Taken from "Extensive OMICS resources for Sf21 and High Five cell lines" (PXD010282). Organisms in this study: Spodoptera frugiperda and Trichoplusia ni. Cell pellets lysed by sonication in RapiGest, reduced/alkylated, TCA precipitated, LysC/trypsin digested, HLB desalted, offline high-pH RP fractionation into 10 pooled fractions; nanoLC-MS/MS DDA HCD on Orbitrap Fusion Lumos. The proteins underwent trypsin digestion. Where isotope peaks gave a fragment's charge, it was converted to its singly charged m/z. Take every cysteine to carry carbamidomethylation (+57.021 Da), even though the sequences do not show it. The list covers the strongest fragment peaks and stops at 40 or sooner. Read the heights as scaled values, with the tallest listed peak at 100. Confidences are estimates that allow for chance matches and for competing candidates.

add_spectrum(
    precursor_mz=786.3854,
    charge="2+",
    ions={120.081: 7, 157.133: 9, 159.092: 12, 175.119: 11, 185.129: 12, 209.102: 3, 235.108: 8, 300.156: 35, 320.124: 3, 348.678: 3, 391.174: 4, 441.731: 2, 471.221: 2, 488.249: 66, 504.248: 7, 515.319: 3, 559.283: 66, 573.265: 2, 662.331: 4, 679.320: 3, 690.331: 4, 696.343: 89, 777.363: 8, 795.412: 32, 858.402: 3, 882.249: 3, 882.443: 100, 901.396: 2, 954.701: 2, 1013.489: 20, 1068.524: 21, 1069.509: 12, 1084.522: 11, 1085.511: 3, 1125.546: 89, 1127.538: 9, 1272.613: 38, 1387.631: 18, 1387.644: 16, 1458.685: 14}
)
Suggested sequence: LADFGWSVHAPSER
Match confidence: near certain, 99%
Chemical formula: C71H102N20O21; Explained intensity: 91%; Bond coverage: 11 of 13; Neutral mass: 1570.756 Da; Residues whose order the peaks leave open: P11-E13
Peak labels: 882.443 = y8 | 696.343 = y6 | 1125.546 = y10 | 559.283 = y5 | 488.249 = y4 | 1272.613 = y11 | 300.156 = b3 | 795.412 = y7 | 1068.524 = y9 | 1013.489 = b9 | 1387.644 = y12 | 1458.685 = y13 | 159.092 = immonium W | 185.129 = b2 | 175.119 = y1 | 1084.522 = b10 | 157.133 = a2 | 777.363 = b7 | 120.081 = immonium F | 504.248 = b5 | 391.174 = FGW internal | 690.331 = b6 | 662.331 = a6 | 679.320 = y6-NH3 | 209.102 = HA internal | 320.124 = DFG internal | 471.221 = y4-NH3 | 441.731 = y8^2